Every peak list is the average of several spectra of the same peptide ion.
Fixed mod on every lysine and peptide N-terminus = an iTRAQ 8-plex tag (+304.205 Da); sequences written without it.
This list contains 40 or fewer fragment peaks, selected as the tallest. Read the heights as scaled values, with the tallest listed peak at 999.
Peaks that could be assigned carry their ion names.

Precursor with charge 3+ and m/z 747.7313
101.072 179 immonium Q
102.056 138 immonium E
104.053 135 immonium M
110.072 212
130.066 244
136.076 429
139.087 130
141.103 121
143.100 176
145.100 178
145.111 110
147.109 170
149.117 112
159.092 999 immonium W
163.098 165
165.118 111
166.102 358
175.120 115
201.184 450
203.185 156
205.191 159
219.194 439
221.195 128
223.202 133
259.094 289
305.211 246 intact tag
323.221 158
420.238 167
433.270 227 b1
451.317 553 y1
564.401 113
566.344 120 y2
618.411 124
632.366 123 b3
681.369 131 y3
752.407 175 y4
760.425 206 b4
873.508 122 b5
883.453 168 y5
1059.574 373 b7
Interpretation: QAQQLGEWLMADDK (prob. 0.99)
Cleavages seen: 10 of 13
From protein: Isochorismate synthase MenF (menF, P38051)
Organism: Escherichia coli
Order not shown by the fragments: A2-Q3, G6-E7, W8-L9

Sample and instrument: Derived from Escherichia coli. Spectra were acquired by HCD fragmentation.